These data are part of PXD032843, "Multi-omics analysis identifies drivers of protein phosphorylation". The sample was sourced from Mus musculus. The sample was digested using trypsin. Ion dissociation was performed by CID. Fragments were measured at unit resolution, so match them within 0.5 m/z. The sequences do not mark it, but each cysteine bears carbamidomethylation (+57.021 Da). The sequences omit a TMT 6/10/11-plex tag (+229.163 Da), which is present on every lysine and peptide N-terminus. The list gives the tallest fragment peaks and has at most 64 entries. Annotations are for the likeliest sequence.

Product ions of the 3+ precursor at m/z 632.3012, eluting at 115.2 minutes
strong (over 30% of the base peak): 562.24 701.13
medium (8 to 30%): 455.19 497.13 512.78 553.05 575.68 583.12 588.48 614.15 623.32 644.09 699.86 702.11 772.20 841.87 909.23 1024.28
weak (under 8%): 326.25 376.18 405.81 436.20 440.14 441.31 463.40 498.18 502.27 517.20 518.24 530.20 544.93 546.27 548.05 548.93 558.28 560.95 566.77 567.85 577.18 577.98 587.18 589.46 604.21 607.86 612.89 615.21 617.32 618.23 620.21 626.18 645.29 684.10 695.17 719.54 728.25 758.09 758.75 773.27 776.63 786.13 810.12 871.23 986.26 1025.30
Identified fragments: 440.14 -> y4; 455.19 -> b6++; 497.13 -> y5; 498.18 -> y5 M+1; 553.05 -> b8-H2O++; 562.24 -> b8++; 577.18 -> b10-H3PO4++; 644.09 -> y6; 645.29 -> y6 M+1; 684.10 -> y7-NH3; 695.17 -> b4; 699.86 -> b11++; 701.13 -> y7; 702.11 -> y7 M+1; 772.20 -> y8; 773.27 -> y8 M+1; 810.12 -> b5; 841.87 -> b14++; 871.23 -> y9; 909.23 -> b6; 986.26 -> y10; 1024.28 -> b7
Proposed sequence: GS[Phospho]LQDVDVAGFGNLGH (prob. 0.99)
Mods: phosphorylation on S2
Formula: C76[13C]4H125N21[15N]O29P
Monoisotopic mass: 1893.8825 Da
Error: -0.4 ppm
Share of listed intensity explained: 57%
Backbone bonds with an ion: 10 of 15
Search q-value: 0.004
Observed mass: 1893.882 Da
Termini: one end was not made by the enzyme
Order taken from the database: G1-Q4, N13-L14, G15-H16